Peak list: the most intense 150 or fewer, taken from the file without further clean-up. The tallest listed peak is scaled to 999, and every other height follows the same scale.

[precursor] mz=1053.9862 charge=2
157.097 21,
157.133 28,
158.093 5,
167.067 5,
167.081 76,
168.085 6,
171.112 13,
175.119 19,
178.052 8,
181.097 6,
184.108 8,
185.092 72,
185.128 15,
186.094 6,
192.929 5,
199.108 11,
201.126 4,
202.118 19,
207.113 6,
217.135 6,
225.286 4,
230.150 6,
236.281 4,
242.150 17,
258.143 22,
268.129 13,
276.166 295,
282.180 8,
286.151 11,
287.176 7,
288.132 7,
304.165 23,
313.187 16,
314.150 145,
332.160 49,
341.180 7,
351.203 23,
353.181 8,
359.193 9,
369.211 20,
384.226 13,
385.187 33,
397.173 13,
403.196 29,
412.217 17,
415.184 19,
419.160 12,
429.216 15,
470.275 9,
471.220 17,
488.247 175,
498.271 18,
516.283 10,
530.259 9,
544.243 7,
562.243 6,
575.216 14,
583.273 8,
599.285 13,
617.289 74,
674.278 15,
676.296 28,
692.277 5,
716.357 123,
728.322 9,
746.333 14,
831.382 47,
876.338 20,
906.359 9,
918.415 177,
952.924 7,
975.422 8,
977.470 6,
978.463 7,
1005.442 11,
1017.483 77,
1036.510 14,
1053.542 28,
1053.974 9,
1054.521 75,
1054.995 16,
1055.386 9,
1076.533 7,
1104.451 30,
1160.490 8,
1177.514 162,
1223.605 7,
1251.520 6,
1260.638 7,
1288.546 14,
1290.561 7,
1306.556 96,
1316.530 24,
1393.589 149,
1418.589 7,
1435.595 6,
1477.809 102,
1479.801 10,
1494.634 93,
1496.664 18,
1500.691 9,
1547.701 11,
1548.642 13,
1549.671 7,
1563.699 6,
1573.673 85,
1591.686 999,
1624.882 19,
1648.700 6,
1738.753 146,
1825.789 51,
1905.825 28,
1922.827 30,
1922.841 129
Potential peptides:
#1 ALPSFPTSEC(+57.02)VSDVEPDTR (confidence 99%)
Molecular formula: C89H139N23O34S
Monoisotopic mass: 2105.9575 Da
Source protein: ATP-dependent RNA helicase DDX54 (Ddx54, Q8K4L0)
Protein positions: 63-81
Observed mass: 2105.958 Da
Residues whose order the peaks leave open: A1-L2, P16-D17
Fragment ions: 157.10 is PS-CO internal, 157.13 is a2, 158.09 is y1-NH3, 167.08 is PS-H2O internal, 168.09 is PS-H2O internal+i, 171.11 is PT-CO internal, 175.12 is y1, 181.10 is PT-H2O internal, 185.09 is PS internal, 185.13 is b2, 186.09 is PS internal+i, 199.11 is PT internal, 276.17 is y2, 282.18 is b3, 314.15 is PSF-H2O internal, 332.16 is PSF internal, 351.20 is b4-H2O, 369.21 is b4, 415.18 is PTSE internal, 429.22 is PSFP internal, 471.22 is y4-NH3, 488.25 is y4, 498.27 is b5-H2O, 516.28 is b5, 530.26 is PSFPT internal, 575.22 is PTSEC(+57.02) internal, 617.29 is y5, 674.28 is PTSEC(+57.02)V internal, 716.36 is y6, 831.38 is y7, 918.42 is y8, 952.92 is y17-H2O²⁺, 1017.48 is y9, 1160.49 is y10-NH3, 1177.51 is y10, 1288.55 is y11-H2O, 1306.56 is y11, 1393.59 is y12, 1494.63 is y13, 1573.67 is y14-H2O, 1591.69 is y14, 1738.75 is y15, 1825.79 is y16, 1905.83 is y17-NH3, 1922.84 is y17

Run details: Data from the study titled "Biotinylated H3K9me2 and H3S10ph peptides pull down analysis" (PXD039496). Derived from Mus musculus. The sample: strain: EGFP-SSC cell line; material: spermatogonial stem cell lysate; time: 48 h differentiation co-culture; extract: biotin-streptavidin peptide pull-down, on-bead digest. The sample was digested using trypsin. The spectra were recorded on Orbitrap Fusion Lumos. Fragment m/z values are singly charged equivalents where a charge could be assigned, and as recorded otherwise.